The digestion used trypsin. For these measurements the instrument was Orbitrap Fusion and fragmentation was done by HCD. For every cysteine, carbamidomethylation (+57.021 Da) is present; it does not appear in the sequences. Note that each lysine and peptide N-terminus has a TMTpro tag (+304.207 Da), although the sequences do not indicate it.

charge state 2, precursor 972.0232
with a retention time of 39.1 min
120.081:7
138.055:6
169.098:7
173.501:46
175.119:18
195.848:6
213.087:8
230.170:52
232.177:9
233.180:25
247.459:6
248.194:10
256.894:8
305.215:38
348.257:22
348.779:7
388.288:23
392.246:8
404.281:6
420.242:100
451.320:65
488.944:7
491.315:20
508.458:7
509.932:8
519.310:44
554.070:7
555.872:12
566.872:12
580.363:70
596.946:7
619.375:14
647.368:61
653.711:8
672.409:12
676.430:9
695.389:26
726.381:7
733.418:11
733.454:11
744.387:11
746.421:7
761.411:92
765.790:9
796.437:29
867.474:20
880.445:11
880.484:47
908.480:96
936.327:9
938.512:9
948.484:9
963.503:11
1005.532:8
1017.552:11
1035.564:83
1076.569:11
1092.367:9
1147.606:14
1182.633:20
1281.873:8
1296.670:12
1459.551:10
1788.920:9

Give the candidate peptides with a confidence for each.
DVQNFPAATDEK, probability 0.99

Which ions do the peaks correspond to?
120.081 (imm F) | 169.098 (int. PA) | 305.215 (tag ion) | 392.246 (a1) | 420.242 (b1) | 451.320 (y1) | 491.315 (a2) | 519.310 (b2) | 580.363 (y2) | 619.375 (a3) | 647.368 (b3) | 695.389 (y3) | 733.418 (a4) | 744.387 (b4-NH3) | 761.411 (b4) | 796.437 (y4) | 867.474 (y5) | 880.484 (a5) | 908.480 (b5) | 938.512 (y6) | 963.503 (p-NH3²⁺) | 1005.532 (b6) | 1017.552 (y7-H2O) | 1035.564 (y7) | 1076.569 (b7) | 1147.606 (b8) | 1182.633 (y8) | 1296.670 (y9)

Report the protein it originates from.
Protein diaphanous homolog 1 (Diaph1, F1M775), residues 1065 to 1076.